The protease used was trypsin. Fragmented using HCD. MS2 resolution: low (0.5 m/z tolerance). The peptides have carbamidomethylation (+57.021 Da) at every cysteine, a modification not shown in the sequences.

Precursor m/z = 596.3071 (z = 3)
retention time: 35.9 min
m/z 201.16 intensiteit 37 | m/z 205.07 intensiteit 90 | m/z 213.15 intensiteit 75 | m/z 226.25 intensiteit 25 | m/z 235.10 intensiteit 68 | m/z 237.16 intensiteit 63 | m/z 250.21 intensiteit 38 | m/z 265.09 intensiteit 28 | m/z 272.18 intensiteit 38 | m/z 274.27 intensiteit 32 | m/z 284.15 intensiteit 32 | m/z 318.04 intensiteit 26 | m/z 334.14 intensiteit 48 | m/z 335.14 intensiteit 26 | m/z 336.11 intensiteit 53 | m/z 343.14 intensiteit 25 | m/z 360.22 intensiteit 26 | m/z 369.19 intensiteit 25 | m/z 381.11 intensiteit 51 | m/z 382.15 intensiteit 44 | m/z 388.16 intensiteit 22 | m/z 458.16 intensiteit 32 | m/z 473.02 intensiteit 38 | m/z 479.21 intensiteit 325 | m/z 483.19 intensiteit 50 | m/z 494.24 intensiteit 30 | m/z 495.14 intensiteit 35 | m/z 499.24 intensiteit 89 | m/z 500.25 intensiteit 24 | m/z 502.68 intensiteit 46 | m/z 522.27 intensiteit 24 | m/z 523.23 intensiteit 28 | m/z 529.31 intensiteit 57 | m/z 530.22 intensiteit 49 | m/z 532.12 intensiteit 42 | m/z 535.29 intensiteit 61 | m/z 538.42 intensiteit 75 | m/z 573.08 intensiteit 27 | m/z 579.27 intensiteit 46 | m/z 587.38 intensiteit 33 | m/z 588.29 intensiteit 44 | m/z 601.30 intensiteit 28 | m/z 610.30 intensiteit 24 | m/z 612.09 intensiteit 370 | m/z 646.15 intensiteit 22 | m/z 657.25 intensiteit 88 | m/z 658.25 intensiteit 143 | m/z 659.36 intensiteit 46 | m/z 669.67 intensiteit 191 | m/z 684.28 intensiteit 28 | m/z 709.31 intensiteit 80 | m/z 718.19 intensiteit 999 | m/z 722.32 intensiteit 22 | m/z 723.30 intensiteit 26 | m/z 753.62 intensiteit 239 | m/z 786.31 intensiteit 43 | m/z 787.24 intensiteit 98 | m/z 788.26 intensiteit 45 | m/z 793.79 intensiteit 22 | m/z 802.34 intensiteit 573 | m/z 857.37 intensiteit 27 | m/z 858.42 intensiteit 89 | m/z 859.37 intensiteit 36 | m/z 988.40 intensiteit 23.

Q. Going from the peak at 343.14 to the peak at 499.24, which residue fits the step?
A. Measured gap 156.10 versus residue mass 156.10: a match to arginine (R).

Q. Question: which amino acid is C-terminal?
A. Arginine [R].

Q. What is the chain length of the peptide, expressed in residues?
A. 17 amino acid residues.

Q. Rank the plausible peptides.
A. ALPAPDFSTSVSDRAPR
Probability: 0.99

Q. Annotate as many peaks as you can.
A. 272.18 = y(2), 343.14 = y(3), 499.24 = y(4), 988.40 = y(9), 538.42 = y(10)++, 612.09 = y(11)++, 669.67 = y(12)++, 718.19 = y(13)++, 479.21 = y(13)+++, 753.62 = y(14)++, 802.34 = y(15)++, 858.42 = y(16)++, 709.31 = y(13)-NH3++ or y(13)-H2O++, 500.25 = y(4) M+1

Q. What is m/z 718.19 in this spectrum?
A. Identity of m/z 718.19: y(13)++ - the last 13 residues (PDFSTSVSDRAPR), charge 2+.

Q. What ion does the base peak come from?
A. The signal at m/z 718.19 corresponds to y(13)++, namely the last 13 residues (PDFSTSVSDRAPR), charge 2+.

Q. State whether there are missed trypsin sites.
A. After R14; 1 in total.